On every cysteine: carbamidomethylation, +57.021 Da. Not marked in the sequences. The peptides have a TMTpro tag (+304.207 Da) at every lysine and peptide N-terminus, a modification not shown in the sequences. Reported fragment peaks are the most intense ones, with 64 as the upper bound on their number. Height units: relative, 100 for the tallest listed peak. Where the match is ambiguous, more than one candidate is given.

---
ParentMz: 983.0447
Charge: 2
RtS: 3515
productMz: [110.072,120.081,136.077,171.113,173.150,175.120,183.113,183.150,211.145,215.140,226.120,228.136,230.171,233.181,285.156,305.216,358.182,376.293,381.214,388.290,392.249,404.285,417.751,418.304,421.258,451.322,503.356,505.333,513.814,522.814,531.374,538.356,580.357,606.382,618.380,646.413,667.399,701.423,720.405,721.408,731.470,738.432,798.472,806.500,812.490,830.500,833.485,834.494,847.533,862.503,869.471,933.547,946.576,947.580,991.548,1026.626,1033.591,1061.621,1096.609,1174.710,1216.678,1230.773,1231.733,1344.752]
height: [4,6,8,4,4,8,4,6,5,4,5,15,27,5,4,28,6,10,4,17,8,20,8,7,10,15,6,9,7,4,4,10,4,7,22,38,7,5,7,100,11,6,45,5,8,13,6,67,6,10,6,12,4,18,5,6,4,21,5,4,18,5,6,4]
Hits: {"VVDLMAYMASKE": "99%"}
Modified residues: only the fixed ones; Mass error: +7.1 ppm; Intensity explained: 33%; Cleavages seen: 10 of 11; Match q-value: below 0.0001; Neutral mass: 1964.075 Da
Fragment ions:
136.077  Imm-Y
305.216  tag ion
376.293  a1
404.285  b1
503.356  b2
580.357  y2
618.380  b3
667.399  y3
721.408  y4-NH3
731.470  b4
738.432  y4
862.503  b5
869.471  y5
933.547  b6
1096.609  b7
Another precursor seems to contribute: SITDIINIGIGGSDLGPLM[+15.9949]VTEALKPYSK, 4+, precursor 983.57. Ions: y1 451.322, b2 505.333, y2 538.356, b3 606.382, y3 701.423, y4 798.472, b5 834.494, b6 947.580, b7 1061.621, b8 1174.710, y5 1230.773, b9 1231.733

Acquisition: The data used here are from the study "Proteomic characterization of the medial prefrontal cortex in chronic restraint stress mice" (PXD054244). Biological source: Mus musculus. Conditions of this sample: material: medial prefrontal cortex. Cleaved with trypsin. Note that the instrument was Orbitrap Fusion Lumos.